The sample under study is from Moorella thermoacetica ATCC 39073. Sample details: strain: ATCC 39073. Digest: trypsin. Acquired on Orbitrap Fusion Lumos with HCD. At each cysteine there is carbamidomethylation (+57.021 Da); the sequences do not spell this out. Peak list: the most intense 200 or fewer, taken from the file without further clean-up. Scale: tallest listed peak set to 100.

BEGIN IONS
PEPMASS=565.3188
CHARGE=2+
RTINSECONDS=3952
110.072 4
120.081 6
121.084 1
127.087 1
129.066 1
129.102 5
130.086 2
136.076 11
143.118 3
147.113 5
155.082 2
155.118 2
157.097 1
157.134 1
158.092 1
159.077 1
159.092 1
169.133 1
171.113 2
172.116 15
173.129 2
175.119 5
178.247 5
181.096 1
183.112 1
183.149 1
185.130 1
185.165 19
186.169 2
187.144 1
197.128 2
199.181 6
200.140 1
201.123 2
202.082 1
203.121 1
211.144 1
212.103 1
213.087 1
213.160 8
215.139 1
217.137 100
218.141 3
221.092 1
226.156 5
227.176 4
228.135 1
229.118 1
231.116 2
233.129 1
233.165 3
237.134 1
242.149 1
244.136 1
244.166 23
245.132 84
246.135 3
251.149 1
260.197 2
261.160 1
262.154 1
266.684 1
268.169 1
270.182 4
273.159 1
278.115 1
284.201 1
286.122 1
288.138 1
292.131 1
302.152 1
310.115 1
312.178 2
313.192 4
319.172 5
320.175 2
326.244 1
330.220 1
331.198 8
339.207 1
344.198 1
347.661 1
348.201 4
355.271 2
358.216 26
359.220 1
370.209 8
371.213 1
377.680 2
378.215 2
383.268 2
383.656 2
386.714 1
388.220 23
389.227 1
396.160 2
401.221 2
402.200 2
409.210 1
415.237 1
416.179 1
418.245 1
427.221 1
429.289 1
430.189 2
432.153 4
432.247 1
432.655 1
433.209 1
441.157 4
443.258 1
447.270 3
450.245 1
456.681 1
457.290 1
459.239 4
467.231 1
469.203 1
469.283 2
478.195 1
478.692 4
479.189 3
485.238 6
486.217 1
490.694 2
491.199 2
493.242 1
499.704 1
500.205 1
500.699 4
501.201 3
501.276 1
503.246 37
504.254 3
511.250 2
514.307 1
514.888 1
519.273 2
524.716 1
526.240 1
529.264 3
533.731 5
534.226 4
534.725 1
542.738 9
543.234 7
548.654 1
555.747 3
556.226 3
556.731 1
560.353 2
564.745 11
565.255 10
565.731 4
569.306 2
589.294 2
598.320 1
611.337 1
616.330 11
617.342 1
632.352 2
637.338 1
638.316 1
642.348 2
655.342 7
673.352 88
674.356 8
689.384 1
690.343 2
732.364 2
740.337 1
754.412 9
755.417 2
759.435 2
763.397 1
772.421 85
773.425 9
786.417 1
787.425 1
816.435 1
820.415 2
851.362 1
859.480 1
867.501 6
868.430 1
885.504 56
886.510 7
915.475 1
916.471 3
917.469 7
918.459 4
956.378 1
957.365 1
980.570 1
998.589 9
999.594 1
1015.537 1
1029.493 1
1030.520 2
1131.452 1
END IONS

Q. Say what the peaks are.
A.
217.14: a2
673.35: y7
772.42: y8
245.13: b2
885.50: y9
503.25: y5
358.22: b3
388.22: y4
244.17: y2
185.17: internal IV-CO
616.33: y6
754.41: y8-H2O
773.43: y8 13C
998.59: y10
370.21: y4-H2O
213.16: internal IV
331.20: y3
674.36: y7 13C
655.34: y7-H2O
886.51: y9 13C
199.18: internal LI-CO
485.24: y5-H2O
867.50: y9-H2O
129.10: y1-H2O
226.16: y2-H2O
147.11: y1
227.18: internal LI
270.18: internal IVG
218.14: a2 13C
246.14: b2 13C
504.25: y5 13C
143.12: internal GL-CO
130.09: y1-NH3
201.12: internal LN[Deamidated]-CO
171.11: internal GL
186.17: internal IV-CO 13C
383.27: internal LIVG
755.42: y8-H2O 13C
326.24: internal LIV
486.22: y5-NH3
980.57: y10-H2O
514.31: b5
359.22: b3 13C
598.32: y6-H2O
157.10: internal VG
371.21: y4-H2O 13C
999.59: y10 13C
229.12: internal LN[Deamidated]
386.71: y8++
443.26: y9++
330.22: a3

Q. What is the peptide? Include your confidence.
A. MLIVGLN[Deamidated]GSPK
Confidence: 0.99
Other contenders: n/a

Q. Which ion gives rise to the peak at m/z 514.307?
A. Identity of m/z 514.307: b5 - the first 5 residues (MLIVG), charge 1+.

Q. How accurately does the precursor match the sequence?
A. Against the calculated m/z of 565.3179, the error is +1.6 ppm.

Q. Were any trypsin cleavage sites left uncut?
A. None present.